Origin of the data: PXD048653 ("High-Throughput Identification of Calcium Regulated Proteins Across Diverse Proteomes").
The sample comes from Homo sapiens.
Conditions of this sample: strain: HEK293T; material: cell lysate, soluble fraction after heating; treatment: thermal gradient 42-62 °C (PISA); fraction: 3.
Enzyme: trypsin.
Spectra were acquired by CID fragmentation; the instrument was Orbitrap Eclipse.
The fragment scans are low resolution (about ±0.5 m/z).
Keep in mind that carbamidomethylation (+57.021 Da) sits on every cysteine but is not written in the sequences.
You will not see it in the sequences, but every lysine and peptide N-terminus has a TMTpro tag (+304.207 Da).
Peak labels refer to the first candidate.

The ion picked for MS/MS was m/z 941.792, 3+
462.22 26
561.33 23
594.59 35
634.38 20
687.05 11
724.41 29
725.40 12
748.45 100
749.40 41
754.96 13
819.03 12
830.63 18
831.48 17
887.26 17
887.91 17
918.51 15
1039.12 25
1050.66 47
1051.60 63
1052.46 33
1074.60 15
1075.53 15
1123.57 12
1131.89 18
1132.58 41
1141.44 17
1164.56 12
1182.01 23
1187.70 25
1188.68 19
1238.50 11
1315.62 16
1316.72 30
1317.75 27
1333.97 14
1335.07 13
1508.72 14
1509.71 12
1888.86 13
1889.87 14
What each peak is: 748.45 is b4+; 1051.60 is y9+; 1050.66 is b17++; 749.40 is b4+ isotope; 594.59 is b8++; 1052.46 is y9+ isotope; 724.41 is y6+; 462.22 is y4+; 1187.70 is b8+; 1182.01 is b19++; 561.33 is y5+; 634.38 is b3+; 1188.68 is b8+ isotope; 1131.89 is b18++; 830.63 is b13++; 887.26 is b14++; 1315.62 is b9+; 918.51 is y8-H2O+; 1074.60 is b7+; 1508.72 is y14+; 754.96 is y14++; 1509.71 is y14+ isotope; 1164.56 is y10+; 819.03 is y15++; 725.40 is y6+ isotope; 687.05 is b10++; 1238.50 is b20++
Interpretation: TDLNPDNLQGGDDLDPN(deam)YVLSSR
Assignment confidence: 0.85
Not ruled out: something else [0.15]
Formula: C113[13C]7H188N30[15N]2O46 | Monoisotopic mass: 2822.3531 Da | Share of listed intensity explained: 73% | Cleavages seen: 12 of 22 | Source protein: Creatine kinase B-type (CKB, P12277)